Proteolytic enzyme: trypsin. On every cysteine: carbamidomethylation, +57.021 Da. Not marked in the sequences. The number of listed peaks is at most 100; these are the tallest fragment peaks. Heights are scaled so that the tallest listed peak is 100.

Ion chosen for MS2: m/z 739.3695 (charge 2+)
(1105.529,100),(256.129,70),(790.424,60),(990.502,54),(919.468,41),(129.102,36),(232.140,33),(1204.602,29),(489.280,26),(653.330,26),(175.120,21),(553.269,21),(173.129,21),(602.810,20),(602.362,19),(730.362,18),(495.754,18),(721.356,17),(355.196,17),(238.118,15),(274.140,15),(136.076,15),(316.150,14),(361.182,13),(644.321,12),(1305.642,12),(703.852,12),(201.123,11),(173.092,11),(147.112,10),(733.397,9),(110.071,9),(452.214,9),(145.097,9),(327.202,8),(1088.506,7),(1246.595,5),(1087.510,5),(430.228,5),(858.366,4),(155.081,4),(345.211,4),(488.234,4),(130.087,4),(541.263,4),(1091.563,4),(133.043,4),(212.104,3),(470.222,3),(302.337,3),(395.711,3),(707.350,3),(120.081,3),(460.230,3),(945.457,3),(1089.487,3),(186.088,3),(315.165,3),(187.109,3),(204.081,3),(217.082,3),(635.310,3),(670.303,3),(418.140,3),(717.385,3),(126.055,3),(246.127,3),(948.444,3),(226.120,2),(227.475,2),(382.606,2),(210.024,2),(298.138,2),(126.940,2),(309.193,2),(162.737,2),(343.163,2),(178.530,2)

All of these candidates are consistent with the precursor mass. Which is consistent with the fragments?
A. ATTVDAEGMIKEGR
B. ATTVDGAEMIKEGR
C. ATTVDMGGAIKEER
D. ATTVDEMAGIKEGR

The answer is A.

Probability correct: 99%
Matched peaks: 145.097 a2 | 155.081 b2-H2O | 173.092 b2 | 173.129 int. TV-CO | 175.120 y1 | 201.123 int. TV | 232.140 y2 | 256.129 b3-H2O | 274.140 b3 | 298.138 int. TVD-H2O | 315.165 int. KEG | 316.150 int. TVD | 355.196 b4-H2O | 361.182 y3 | 395.711 y7 2+ | 460.230 y8 2+ | 470.222 b5-H2O | 488.234 b5 | 489.280 y4 | 495.754 y9 2+ | 541.263 b6-H2O | 553.269 y10 2+ | 602.362 y5 | 602.810 y11 2+ | 644.321 y12-H2O 2+ | 653.330 y12 2+ | 670.303 b7-H2O | 703.852 y13 2+ | 730.362 p-H2O 2+ | 733.397 y6 | 790.424 y7 | 858.366 b9-H2O | 919.468 y8 | 990.502 y9 | 1087.510 y10-H2O | 1088.506 y10-NH3 | 1105.529 y10 | 1204.602 y11 | 1246.595 b12 | 1305.642 y12